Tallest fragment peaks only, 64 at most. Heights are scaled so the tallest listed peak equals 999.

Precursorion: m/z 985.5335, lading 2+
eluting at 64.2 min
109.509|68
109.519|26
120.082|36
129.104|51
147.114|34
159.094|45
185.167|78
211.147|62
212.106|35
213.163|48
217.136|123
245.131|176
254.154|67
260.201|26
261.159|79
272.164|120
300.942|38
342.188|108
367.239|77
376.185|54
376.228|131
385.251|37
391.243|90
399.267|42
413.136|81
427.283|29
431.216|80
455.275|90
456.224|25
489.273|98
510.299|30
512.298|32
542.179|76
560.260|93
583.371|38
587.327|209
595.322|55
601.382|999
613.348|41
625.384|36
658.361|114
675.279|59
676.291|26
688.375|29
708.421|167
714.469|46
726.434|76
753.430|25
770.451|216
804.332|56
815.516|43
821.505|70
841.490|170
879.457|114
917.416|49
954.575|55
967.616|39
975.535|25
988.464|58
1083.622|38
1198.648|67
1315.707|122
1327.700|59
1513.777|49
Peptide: VIPFWEDQ(deam)IAPAILDNK
Conf.: 99%
Runners-up: none found
Modifications: deamidation on Q8 | Monoisotopic mass: 1969.0197 Da | Share of listed intensity explained: 29% | Bonds covered: 12 of 16 | Protein match: 2,3-bisphosphoglycerate-dependent phosphoglycerate mutase (gpmA, A0AAW9K2P9) | Taxon: Carnobacterium maltaromaticum
Fragment annotation:
109.509|68 [unknown]
109.519|26 [unknown]
120.082|36 [imm. F]
129.104|51 [y1-18]
147.114|34 [y1]
159.094|45 [imm. W]
185.167|78 [a2]
211.147|62 [unknown]
212.106|35 [unknown]
213.163|48 [b2]
217.136|123 [unknown]
245.131|176 [unknown]
254.154|67 [unknown]
260.201|26 [unknown]
261.159|79 [y2]
272.164|120 [unknown]
300.942|38 [unknown]
342.188|108 [unknown]
367.239|77 [unknown]
376.185|54 [y3]
376.228|131 [unknown]
385.251|37 [unknown]
391.243|90 [unknown]
399.267|42 [unknown]
413.136|81 [unknown]
427.283|29 [unknown]
431.216|80 [int(PFW)]
455.275|90 [unknown]
456.224|25 [unknown]
489.273|98 [y4]
510.299|30 [int(PAILD)]
512.298|32 [unknown]
542.179|76 [unknown]
560.260|93 [int(PFWE)]
583.371|38 [unknown]
587.327|209 [unknown]
595.322|55 [unknown]
601.382|999 [unknown]
613.348|41 [unknown]
625.384|36 [unknown]
658.361|114 [unknown]
675.279|59 [unknown]
676.291|26 [unknown]
688.375|29 [unknown]
708.421|167 [unknown]
714.469|46 [unknown]
726.434|76 [unknown]
753.430|25 [y7-17]
770.451|216 [y7]
804.332|56 [int(PFWEDQ(deam))]
815.516|43 [unknown]
821.505|70 [unknown]
841.490|170 [y8]
879.457|114 [y15^2]
917.416|49 [unknown]
954.575|55 [y9]
967.616|39 [unknown]
975.535|25 [unknown]
988.464|58 [unknown]
1083.622|38 [y10]
1198.648|67 [y11]
1315.707|122 [unknown]
1327.700|59 [y12]
1513.777|49 [y13]

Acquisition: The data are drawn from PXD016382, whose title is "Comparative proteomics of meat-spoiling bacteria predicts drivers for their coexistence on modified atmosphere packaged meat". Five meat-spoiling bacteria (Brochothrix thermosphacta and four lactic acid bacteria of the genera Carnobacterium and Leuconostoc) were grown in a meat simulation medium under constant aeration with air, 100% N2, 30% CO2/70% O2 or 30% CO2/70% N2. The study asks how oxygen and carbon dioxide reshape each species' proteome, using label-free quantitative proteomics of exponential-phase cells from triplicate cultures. The enzyme used for digestion was trypsin. How were the spectra acquired? On Q Exactive HF-X, using HCD.